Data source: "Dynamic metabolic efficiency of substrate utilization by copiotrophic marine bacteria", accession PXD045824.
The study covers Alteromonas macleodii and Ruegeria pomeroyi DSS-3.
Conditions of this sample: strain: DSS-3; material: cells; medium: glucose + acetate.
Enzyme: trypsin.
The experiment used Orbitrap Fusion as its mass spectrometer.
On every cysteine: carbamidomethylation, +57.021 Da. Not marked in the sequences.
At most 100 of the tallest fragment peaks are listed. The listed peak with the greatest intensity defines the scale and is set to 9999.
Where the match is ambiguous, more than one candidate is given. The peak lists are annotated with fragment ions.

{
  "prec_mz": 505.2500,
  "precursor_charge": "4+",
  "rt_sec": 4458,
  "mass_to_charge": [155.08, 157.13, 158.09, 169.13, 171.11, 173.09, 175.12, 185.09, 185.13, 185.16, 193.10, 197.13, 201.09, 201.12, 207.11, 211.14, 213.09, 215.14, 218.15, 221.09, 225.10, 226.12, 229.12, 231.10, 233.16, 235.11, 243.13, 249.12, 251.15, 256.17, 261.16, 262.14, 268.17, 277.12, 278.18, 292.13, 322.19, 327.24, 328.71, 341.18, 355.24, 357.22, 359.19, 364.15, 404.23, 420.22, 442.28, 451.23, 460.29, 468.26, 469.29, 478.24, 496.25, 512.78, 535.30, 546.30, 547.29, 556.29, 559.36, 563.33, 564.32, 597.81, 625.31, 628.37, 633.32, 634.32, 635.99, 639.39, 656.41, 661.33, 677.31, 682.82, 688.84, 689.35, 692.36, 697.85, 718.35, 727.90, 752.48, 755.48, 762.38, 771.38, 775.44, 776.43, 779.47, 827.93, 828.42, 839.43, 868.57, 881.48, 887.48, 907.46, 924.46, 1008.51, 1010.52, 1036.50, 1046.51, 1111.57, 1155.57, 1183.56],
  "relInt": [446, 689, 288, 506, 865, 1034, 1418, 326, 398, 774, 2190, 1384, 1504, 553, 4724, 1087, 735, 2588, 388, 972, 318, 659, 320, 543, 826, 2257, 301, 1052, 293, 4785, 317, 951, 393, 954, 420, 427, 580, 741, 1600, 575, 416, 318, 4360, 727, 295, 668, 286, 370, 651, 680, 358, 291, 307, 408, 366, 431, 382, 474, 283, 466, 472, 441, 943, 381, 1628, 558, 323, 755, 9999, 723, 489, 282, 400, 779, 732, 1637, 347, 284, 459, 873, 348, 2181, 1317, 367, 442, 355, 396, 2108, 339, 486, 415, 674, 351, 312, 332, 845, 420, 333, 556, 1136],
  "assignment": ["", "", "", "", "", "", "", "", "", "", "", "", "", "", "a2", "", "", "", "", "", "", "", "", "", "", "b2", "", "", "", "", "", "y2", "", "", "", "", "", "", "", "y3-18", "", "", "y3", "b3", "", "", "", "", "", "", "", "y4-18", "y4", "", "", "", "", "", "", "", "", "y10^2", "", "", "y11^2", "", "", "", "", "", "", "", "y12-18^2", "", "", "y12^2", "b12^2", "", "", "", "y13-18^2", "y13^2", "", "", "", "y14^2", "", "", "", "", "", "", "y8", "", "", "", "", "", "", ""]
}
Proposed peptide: YAEIFEANRPMLSHPDK [near certain, 99%]
Mods: none
Calculated monoisotopic mass: 2016.9727 Da
Cleavages seen: 11 of 16
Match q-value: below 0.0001
Measured neutral mass: 2016.971 Da
Stretches of unproven order: Y1-A2, N8-R9, P10-L12, D16-K17